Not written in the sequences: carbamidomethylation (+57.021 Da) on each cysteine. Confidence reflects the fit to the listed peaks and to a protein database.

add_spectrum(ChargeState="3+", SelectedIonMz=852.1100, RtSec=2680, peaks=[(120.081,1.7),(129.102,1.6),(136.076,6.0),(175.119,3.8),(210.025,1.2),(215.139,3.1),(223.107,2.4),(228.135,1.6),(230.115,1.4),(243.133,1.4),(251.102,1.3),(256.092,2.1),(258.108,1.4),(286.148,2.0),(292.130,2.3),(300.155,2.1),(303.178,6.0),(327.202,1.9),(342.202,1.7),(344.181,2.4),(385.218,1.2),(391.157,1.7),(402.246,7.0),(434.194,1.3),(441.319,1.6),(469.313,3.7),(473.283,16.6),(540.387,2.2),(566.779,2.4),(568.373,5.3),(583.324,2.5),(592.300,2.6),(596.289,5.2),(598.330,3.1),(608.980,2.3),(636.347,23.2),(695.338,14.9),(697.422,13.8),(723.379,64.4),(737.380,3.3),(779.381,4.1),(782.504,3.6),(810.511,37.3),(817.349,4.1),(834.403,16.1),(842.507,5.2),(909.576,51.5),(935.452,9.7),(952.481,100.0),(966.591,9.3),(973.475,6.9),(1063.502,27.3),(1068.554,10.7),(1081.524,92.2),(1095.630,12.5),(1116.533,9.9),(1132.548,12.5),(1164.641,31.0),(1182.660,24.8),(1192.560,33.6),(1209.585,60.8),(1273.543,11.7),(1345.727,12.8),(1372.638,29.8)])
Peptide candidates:
#1 KLGGIVELVGESYQETQSYAVQR [99%]
Modified residues: none
Calculated mass: 2553.3075 Da
Error: +0.3 ppm
Bonds covered: 17 of 22
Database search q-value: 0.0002
From protein: Threonine dehydratase (PPAR00522_LOCUS15171, A0A7S0YKJ5)
Peak annotations: 952.48 y8 | 1081.52 y9 | 723.38 y6 | 1209.59 y10 | 909.58 b9 | 810.51 b8 | 1192.56 y10-17 | 1372.64 y11 | 1063.50 y9-18 | 1182.66 b12 | 636.35 y5 | 473.28 y4 | 834.40 y7-17 | 697.42 b7 | 1345.73 b13 | 1095.63 b11 | 935.45 y8-17 | 966.59 b10 | 402.25 y3 | 303.18 y2 | 136.08 imm(Y) | 568.37 b6 | 596.29 y10-18^2 | 175.12 y1 | 469.31 b5 | 215.14 int EL-28 | 583.32 b12-17^2 | 223.11 int SY-28 | 292.13 int YQ | 540.39 a6 | 286.15 y2-17 | 327.20 int GGIV | 342.20 int IVE | 441.32 a5 | 228.14 int VQ | 258.11 int QE | 230.12 int TQ | 243.13 int EL | 251.10 int SY | 385.22 y3-17

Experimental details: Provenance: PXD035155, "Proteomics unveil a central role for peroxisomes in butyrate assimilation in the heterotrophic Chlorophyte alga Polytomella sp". Organism: Polytomella sp. SAG 198.80. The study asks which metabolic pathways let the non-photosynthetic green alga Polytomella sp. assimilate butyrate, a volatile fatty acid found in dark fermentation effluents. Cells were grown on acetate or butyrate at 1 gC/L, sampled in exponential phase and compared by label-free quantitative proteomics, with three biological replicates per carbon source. Digestion: trypsin. MS used: Q Exactive HF.